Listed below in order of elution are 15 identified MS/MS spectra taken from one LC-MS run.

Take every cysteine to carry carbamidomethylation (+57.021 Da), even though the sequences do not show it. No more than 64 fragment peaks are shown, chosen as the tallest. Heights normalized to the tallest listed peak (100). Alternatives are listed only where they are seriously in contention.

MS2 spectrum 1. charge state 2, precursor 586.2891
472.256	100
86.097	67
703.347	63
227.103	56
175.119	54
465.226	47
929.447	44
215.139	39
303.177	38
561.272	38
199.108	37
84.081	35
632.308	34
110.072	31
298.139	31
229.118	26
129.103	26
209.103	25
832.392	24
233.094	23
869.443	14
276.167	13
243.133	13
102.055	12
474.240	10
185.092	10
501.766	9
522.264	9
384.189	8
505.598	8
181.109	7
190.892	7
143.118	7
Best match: LEPEAASGGGGAR, 99%
Modified residues: none | Explained intensity: 64% | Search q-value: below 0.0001 | Protein's organism: Myxococcus xanthus | Neutral mass: 1170.564 Da
Assigned peaks: {"y1": 175.119, "y3": 303.177, "y6": 474.240, "y7": 561.272, "y8": 632.308, "y9": 703.347, "y10": 832.392, "y11": 929.447, "y11^2": 465.226, "b2": 243.133, "b5-H2O": 522.264, "a2": 215.139, "EP-CO internal": 199.108, "EP internal": 227.103, "PEA internal": 298.139, "imm L/I": 86.097, "imm E": 102.055}

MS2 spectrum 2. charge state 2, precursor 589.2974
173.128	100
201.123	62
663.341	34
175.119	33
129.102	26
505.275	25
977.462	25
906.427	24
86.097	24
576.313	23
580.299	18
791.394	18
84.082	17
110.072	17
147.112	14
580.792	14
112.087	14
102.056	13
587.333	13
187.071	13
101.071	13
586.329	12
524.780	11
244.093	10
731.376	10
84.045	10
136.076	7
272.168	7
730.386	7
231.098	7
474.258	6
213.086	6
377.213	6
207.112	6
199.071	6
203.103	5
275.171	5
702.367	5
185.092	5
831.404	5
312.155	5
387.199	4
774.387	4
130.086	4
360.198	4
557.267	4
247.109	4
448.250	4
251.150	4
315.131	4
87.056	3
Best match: SLADQSAGATTR, 90%
Modified residues: none | Explained intensity: 63% | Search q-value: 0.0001 | Protein's organism: Myxococcus xanthus | Neutral mass: 1176.580 Da
Assigned peaks: {"y1": 175.119, "y3": 377.213, "y4": 448.250, "y5": 505.275, "y6": 576.313, "y7": 663.341, "y8": 791.394, "y9": 906.427, "y10": 977.462, "b2": 201.123, "y8-H2O^2": 387.199, "a2": 173.128, "TT-H2O internal": 185.092, "AD internal": 187.071, "TT internal": 203.103, "DQ internal": 244.093, "ADQ internal": 315.131, "imm Q-NH3": 84.045, "imm L/I": 86.097, "imm Q": 101.071, "imm R-NH3": 112.087}

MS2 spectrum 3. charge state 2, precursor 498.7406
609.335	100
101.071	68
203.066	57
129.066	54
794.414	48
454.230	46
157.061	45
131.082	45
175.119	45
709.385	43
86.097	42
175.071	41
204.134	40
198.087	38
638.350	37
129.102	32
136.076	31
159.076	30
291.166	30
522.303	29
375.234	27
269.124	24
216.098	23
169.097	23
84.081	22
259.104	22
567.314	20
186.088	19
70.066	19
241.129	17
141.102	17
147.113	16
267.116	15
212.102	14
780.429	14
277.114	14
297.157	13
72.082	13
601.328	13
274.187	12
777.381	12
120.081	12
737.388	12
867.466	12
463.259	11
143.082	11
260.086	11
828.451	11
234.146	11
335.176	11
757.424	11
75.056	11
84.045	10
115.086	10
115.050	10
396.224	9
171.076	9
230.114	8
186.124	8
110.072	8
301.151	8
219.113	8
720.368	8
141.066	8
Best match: SDGQSFTVR, 99%
Modified residues: none | Explained intensity: 34% | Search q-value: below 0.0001 | Protein's organism: Myxococcus xanthus | Neutral mass: 995.467 Da
Assigned peaks: {"y1": 175.119, "y2": 274.187, "y3": 375.234, "y4": 522.303, "y5": 609.335, "y6": 737.388, "y7": 794.414, "b2": 203.066, "b3": 260.086, "y6-NH3": 720.368, "y7-NH3": 777.381, "a2": 175.071, "imm V": 72.082, "imm Q-NH3": 84.045, "imm Q": 101.071, "imm F": 120.081}
Probable co-eluting peptide: GASAAAIYGSK, charge 2, m/z 498.26; its peaks: b2 129.066, y1 147.113, b3 216.098, y2 234.146, y3 291.166, y4 454.230, y5 567.314, y6 638.350, y7 709.385, y8 780.429

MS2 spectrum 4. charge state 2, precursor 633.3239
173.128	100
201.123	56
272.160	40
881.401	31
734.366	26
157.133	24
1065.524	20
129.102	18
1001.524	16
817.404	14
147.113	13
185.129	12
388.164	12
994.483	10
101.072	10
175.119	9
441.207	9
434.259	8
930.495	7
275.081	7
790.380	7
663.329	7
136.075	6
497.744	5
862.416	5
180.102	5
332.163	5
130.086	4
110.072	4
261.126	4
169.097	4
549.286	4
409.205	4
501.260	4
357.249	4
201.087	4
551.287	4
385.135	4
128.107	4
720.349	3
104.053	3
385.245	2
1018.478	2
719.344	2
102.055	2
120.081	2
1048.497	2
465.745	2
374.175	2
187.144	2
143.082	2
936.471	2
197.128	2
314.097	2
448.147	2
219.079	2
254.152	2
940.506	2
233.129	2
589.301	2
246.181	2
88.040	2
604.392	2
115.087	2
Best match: TVAIM[Oxidation]ANDSTVK, 99%
Modified residues: oxidation on M5 | Explained intensity: 79% | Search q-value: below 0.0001 | Protein's organism: Myxococcus xanthus | Neutral mass: 1264.633 Da
Assigned peaks: {"y1": 147.113, "y2": 246.181, "y4": 434.259, "y5": 549.286, "y6": 663.329, "y7": 734.366, "y8": 881.401, "y8^2": 441.207, "y9": 994.483, "y9^2": 497.744, "y10": 1065.524, "b2": 201.123, "b3": 272.160, "b4": 385.245, "y1-H2O": 129.102, "y1-NH3": 130.086, "y8-CH4SO": 817.404, "y8-CH4SO^2": 409.205, "y9-CH4SO^2": 465.745, "y10-CH4SO": 1001.524, "y10-NH3": 1048.497, "b3-H2O": 254.152, "a2": 173.128, "a4": 357.249, "AI-CO internal": 157.133, "AI internal": 185.129, "M[Oxidation]A internal": 219.079, "IM[Oxidation]-CO internal": 233.129, "IM[Oxidation] internal": 261.126, "AIM[Oxidation] internal": 332.163, "M[Oxidation]AND internal": 448.147, "imm D": 88.040, "imm M": 104.053}

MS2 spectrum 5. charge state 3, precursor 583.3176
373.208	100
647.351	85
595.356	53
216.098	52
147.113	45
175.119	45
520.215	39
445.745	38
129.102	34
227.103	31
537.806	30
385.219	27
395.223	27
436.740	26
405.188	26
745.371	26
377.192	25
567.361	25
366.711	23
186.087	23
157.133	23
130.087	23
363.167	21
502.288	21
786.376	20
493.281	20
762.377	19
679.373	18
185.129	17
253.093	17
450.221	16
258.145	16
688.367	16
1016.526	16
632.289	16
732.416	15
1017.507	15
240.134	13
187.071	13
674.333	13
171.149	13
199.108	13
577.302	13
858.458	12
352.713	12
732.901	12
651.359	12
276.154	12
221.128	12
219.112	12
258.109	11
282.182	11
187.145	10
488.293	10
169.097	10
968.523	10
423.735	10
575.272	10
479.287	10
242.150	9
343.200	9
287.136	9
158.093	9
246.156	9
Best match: IRDPIHGTIAVSDPEK, 99%
Modified residues: none | Explained intensity: 52% | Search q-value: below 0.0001 | Protein's organism: Myxococcus xanthus | Neutral mass: 1746.931 Da
Assigned peaks: {"y1": 147.113, "y2": 276.154, "y3": 373.208, "y5": 575.272, "y6": 674.333, "y7": 745.371, "y8": 858.458, "y10": 1016.526, "b3": 385.219, "b5": 595.356, "b6": 732.416, "b6^2": 366.711, "b7^2": 395.223, "b8^2": 445.745, "b9^2": 502.288, "b10^2": 537.806, "b13^2": 688.367, "y1-H2O": 129.102, "y1-NH3": 130.087, "y2-H2O": 258.145, "b8-H2O^2": 436.740, "b9-H2O^2": 493.281, "a5": 567.361, "IA-CO internal": 157.133, "IA internal": 185.129, "PE-CO internal": 199.108, "PE internal": 227.103, "GTIA internal": 343.200}

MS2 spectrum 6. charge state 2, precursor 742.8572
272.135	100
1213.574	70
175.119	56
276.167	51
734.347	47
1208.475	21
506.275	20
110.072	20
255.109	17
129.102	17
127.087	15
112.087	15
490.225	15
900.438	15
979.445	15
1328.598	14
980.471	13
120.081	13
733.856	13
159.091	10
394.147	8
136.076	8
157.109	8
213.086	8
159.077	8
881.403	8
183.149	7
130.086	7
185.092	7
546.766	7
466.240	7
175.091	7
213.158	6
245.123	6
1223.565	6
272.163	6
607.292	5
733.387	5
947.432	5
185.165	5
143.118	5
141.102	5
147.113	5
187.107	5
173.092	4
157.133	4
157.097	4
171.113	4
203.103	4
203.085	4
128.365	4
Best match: RDPSHWAELMSR, 99%
Modified residues: none | Explained intensity: 63% | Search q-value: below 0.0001 | Protein's organism: Myxococcus xanthus | Neutral mass: 1483.700 Da
Assigned peaks: {"y1": 175.119, "y4": 506.275, "y10": 1213.574, "y10^2": 607.292, "y11": 1328.598, "b2": 272.135, "b8": 979.445, "b8^2": 490.225, "b9^2": 546.766, "b10": 1223.565, "y1-H2O": 157.109, "y2-NH3": 245.123, "b2-NH3": 255.109, "prec-H2O^2": 733.856, "prec-NH3^2": 734.347, "PS-CO internal": 157.097, "PS internal": 185.092, "DP internal": 213.086, "imm H": 110.072, "imm R-NH3": 112.087, "imm W": 159.091}

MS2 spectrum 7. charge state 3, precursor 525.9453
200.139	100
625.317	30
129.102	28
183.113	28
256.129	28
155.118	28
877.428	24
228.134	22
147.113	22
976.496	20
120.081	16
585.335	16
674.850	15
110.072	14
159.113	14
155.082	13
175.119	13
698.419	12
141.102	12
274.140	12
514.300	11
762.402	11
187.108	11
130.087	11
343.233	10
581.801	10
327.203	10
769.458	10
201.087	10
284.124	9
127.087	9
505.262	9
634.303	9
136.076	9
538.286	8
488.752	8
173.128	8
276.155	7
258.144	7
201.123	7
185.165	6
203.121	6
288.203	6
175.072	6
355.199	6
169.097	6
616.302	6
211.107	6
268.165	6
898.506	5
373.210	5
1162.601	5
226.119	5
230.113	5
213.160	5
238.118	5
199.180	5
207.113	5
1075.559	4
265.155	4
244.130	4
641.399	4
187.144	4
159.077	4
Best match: NLVSSVVDKETQEK, 99%
Modified residues: none | Explained intensity: 61% | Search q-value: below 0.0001 | Protein's organism: Myxococcus xanthus | Neutral mass: 1574.814 Da
Assigned peaks: {"y1": 147.113, "y2": 276.155, "y4": 505.262, "y5": 634.303, "y6": 762.402, "y7": 877.428, "y8": 976.496, "y8^2": 488.752, "y9": 1075.559, "y9^2": 538.286, "y10": 1162.601, "y10^2": 581.801, "y11^2": 625.317, "y12^2": 674.850, "b2": 228.134, "b3": 327.203, "y1-H2O": 129.102, "y1-NH3": 130.087, "y2-H2O": 258.144, "y4-H2O^2": 244.130, "b2-NH3": 211.107, "a2": 200.139, "VS-CO internal": 159.113, "VS-H2O internal": 169.097, "SS internal": 175.072, "LV-CO internal": 185.165, "VS internal": 187.108, "LV internal": 213.160, "TQ internal": 230.113, "VSS-H2O internal": 256.129, "VSS internal": 274.140, "VSSV internal": 373.210}

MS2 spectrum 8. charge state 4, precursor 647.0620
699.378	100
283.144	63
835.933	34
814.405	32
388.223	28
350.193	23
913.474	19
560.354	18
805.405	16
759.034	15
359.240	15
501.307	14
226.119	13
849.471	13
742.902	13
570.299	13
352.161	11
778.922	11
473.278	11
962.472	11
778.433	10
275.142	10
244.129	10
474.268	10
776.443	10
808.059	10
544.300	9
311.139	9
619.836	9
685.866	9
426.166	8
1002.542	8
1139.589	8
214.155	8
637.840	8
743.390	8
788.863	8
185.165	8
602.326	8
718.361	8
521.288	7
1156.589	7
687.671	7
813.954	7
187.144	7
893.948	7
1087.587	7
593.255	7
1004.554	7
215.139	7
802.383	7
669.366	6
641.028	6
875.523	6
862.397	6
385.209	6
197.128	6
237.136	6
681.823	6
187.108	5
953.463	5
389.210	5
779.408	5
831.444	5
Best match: YFDVHHTEADTLDKVDPQDLAR, 99%
Modified residues: none | Explained intensity: 53% | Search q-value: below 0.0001 | Protein's organism: Myxococcus xanthus | Neutral mass: 2584.219 Da
Assigned peaks: {"y3": 359.240, "y4": 474.268, "y5": 602.326, "y6": 699.378, "y6^2": 350.193, "y7": 814.405, "y8": 913.474, "y9^2": 521.288, "y10": 1156.589, "y12^2": 685.866, "y16^2": 893.948, "y17^2": 962.472, "y18^3": 687.671, "y20^3": 759.034, "y21^3": 808.059, "b2": 311.139, "b3": 426.166, "y17-H2O^2": 953.463, "a2": 283.144, "TL-CO internal": 187.144, "TL-H2O internal": 197.128, "TL internal": 215.139, "PQ internal": 226.119, "VH internal": 237.136, "DK internal": 244.129, "DVH internal": 352.161}

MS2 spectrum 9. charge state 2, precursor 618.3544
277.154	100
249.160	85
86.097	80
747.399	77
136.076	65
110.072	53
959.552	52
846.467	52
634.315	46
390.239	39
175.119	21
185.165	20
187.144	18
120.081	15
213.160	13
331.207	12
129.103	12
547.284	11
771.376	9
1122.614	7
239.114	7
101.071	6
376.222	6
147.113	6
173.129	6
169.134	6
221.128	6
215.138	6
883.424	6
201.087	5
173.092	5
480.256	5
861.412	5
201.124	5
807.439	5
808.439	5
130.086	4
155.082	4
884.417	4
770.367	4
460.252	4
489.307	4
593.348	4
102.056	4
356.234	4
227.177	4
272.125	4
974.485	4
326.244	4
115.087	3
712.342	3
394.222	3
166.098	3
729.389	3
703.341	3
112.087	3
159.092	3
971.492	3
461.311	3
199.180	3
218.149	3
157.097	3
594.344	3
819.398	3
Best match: LYLVLSSEGVR, 99%
Modified residues: none | Explained intensity: 75% | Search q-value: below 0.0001 | Protein's organism: Myxococcus xanthus | Neutral mass: 1234.694 Da
Assigned peaks: {"y1": 175.119, "y3": 331.207, "y4": 460.252, "y5": 547.284, "y6": 634.315, "y7": 747.399, "y8": 846.467, "y9": 959.552, "y10": 1122.614, "b2": 277.154, "b3": 390.239, "b4": 489.307, "y7-H2O": 729.389, "a2": 249.160, "a4": 461.311, "GV-CO internal": 129.103, "GV internal": 157.097, "LS-CO internal": 173.129, "LV-CO internal": 185.165, "LS internal": 201.124, "LV internal": 213.160, "LVL internal": 326.244, "YLV internal": 376.222, "imm L/I": 86.097, "imm E": 102.056, "imm R-NH3": 112.087, "imm Y": 136.076}

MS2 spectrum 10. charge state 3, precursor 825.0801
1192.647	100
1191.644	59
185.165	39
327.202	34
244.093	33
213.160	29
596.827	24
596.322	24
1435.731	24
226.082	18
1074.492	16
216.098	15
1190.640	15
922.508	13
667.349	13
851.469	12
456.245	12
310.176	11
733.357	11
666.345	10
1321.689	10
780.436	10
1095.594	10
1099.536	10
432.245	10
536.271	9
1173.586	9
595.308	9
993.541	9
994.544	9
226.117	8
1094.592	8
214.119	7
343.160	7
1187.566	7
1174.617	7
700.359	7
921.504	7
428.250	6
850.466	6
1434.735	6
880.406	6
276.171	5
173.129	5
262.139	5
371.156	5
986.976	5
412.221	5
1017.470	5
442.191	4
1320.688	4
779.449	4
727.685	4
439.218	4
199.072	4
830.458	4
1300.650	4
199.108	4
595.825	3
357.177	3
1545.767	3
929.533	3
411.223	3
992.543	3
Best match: KFPQTDIDEVILGHTNEPEYK, 90%
Modified residues: none | Explained intensity: 12% | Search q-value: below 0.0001 | Protein's organism: Myxococcus xanthus | Neutral mass: 2472.218 Da
Assigned peaks: {"y2": 310.176, "y3": 439.218, "y4": 536.271, "y7": 880.406, "y8": 1017.470, "y10": 1187.566, "y11": 1300.650, "y12^2": 700.359, "y17^2": 986.976, "y19^2": 1099.536, "y19^3": 733.357, "b2": 276.171, "b10": 1173.586}

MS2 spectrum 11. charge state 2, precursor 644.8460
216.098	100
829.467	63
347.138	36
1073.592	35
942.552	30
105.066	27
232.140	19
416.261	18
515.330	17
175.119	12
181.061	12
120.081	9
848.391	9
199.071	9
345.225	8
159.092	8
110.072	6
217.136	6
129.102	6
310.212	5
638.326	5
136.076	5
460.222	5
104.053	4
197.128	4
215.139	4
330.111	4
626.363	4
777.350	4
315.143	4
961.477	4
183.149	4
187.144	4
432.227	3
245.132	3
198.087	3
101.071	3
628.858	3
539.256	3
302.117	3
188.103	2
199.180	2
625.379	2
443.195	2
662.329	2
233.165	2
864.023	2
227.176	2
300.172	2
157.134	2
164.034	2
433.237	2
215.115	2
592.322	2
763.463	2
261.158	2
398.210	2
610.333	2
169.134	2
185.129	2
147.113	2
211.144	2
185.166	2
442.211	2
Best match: SQMLWQVAIGR, 99%
Modified residues: none | Explained intensity: 73% | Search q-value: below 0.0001 | Protein's organism: Myxococcus xanthus | Neutral mass: 1287.677 Da
Assigned peaks: {"y1": 175.119, "y2": 232.140, "y3": 345.225, "y4": 416.261, "y5": 515.330, "y7": 829.467, "y8": 942.552, "y9": 1073.592, "b2": 216.098, "b3": 347.138, "b4": 460.222, "y2-NH3": 215.115, "y6-NH3": 626.363, "b2-H2O": 198.087, "b2-NH3": 199.071, "b3-NH3": 330.111, "b4-H2O": 442.211, "b4-NH3": 443.195, "a2": 188.103, "a4": 432.227, "AI-CO internal": 157.134, "AI internal": 185.129, "ML-CO internal": 217.136, "ML internal": 245.132, "LW internal": 300.172, "WQ internal": 315.143, "imm Q": 101.071, "imm M": 104.053, "imm W": 159.092}

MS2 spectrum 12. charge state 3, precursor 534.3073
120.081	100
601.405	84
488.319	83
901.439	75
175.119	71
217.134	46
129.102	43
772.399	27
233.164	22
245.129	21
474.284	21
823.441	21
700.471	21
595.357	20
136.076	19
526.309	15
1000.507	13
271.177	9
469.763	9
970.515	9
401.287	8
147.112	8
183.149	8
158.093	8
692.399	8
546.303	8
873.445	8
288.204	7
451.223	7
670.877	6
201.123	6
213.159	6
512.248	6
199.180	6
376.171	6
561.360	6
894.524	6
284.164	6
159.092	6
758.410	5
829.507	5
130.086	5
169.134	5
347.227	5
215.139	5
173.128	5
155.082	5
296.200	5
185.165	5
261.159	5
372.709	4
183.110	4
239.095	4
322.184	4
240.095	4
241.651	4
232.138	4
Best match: FLREPEEVLSLIR, 99%
Modified residues: none | Explained intensity: 64% | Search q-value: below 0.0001 | Protein's organism: Myxococcus xanthus | Neutral mass: 1599.900 Da
Assigned peaks: {"y1": 175.119, "y2": 288.204, "y3": 401.287, "y4": 488.319, "y5": 601.405, "y6": 700.471, "y7": 829.507, "y11^2": 670.877, "b2": 261.159, "b4": 546.303, "b5^2": 322.184, "b6": 772.399, "b7": 901.439, "b7^2": 451.223, "b8": 1000.507, "y1-NH3": 158.093, "y2-NH3": 271.177, "a2": 233.164, "a7": 873.445, "LS-CO internal": 173.128, "VL-CO internal": 185.165, "LS internal": 201.123, "VL internal": 213.159, "REPE internal": 512.248, "imm F": 120.081}

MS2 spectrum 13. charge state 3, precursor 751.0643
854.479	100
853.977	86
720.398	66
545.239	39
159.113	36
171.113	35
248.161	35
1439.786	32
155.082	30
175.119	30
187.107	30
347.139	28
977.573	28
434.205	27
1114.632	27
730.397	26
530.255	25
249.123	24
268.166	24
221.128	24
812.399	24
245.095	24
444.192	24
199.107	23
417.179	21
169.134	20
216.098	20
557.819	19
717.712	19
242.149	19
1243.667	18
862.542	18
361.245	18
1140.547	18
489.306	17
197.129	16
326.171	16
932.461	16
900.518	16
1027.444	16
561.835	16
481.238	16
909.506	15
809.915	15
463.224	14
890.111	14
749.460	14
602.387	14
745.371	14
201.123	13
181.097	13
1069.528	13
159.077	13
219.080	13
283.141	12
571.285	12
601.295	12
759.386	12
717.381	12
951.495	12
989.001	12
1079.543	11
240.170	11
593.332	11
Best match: TPM[Oxidation]AQPGLPVEHDLFIQLTK, 99%
Modified residues: oxidation on M3 | Explained intensity: 56% | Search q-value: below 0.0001 | Protein's organism: Myxococcus xanthus | Neutral mass: 2250.171 Da
Assigned peaks: {"y2": 248.161, "y3": 361.245, "y4": 489.306, "y5": 602.387, "y6": 749.460, "y7": 862.542, "y8": 977.573, "y9": 1114.632, "y9^2": 557.819, "y10": 1243.667, "y12": 1439.786, "y12^2": 720.398, "y15^2": 853.977, "y19^3": 717.381, "b2": 199.107, "b4": 417.179, "b5": 545.239, "b8": 812.399, "b2-H2O": 181.097, "b5-CH4SO": 481.238, "a2": 171.113, "PGL internal": 268.166, "QPG internal": 283.141, "PVE internal": 326.171, "M[Oxidation]AQ internal": 347.139, "PM[Oxidation]AQ internal": 444.192, "PGLPVE internal": 593.332, "y19^3 isotope": 717.712, "y15^2 isotope": 854.479}

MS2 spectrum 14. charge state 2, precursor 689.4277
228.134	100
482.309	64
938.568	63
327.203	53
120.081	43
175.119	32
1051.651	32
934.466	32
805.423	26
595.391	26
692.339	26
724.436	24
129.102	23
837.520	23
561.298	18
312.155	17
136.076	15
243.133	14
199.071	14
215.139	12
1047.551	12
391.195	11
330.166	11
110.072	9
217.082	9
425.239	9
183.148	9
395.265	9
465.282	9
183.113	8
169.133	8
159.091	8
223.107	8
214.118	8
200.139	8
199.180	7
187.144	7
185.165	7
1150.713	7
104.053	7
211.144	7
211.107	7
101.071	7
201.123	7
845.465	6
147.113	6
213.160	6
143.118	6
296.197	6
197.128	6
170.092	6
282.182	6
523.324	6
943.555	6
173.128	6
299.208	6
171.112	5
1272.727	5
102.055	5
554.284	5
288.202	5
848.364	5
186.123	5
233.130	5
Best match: LNVITLELPPLR, 99%
Modified residues: none | Explained intensity: 57% | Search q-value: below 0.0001 | Protein's organism: Myxococcus xanthus | Neutral mass: 1376.841 Da
Assigned peaks: {"y1": 175.119, "y2": 288.202, "y4": 482.309, "y5": 595.391, "y6": 724.436, "y7": 837.520, "y8": 938.568, "y9": 1051.651, "y10": 1150.713, "b2": 228.134, "b3": 327.203, "y4-NH3": 465.282, "b2-NH3": 211.107, "b5-H2O": 523.324, "a2": 200.139, "a3": 299.208, "LP-CO internal": 183.148, "VI-CO internal": 185.165, "NV-CO internal": 186.123, "IT-CO internal": 187.144, "IT-H2O internal": 197.128, "LP internal": 211.144, "VI internal": 213.160, "NV internal": 214.118, "IT internal": 215.139, "LE internal": 243.133, "imm E": 102.055}

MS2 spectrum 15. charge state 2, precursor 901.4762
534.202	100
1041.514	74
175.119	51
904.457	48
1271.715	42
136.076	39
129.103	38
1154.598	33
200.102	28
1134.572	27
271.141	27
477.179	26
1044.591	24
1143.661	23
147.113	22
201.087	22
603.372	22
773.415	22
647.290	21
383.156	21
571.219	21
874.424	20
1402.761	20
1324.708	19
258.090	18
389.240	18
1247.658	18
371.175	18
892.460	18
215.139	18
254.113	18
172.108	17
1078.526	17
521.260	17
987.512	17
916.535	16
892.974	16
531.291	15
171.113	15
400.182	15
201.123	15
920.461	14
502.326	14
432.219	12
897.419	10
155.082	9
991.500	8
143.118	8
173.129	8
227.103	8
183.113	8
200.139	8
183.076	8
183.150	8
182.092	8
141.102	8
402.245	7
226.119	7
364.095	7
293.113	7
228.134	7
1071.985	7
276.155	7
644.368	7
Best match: QAAEMGAVQEAITILEK, 99%
Modified residues: none | Explained intensity: 34% | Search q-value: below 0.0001 | Protein's organism: Myxococcus xanthus | Neutral mass: 1800.938 Da
Assigned peaks: {"y1": 147.113, "y2": 276.155, "y3": 389.240, "y4": 502.326, "y5": 603.372, "y8": 916.535, "y9": 1044.591, "y10": 1143.661, "y12": 1271.715, "y13": 1402.761, "b2": 200.102, "b3": 271.141, "b4": 400.182, "y1-H2O": 129.103, "b2-H2O": 182.092, "b2-NH3": 183.076, "b3-NH3": 254.113, "b4-NH3": 383.156, "b6-NH3": 571.219, "a2": 172.108, "prec-H2O^2": 892.460, "GAV internal": 228.134}

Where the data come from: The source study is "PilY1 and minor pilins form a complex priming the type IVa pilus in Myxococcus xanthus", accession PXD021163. The sample is from Myxococcus xanthus DK 1622. Experimental condition: strain: DK1622 derivative. The proteins were cleaved with trypsin. Instrument: Q Exactive.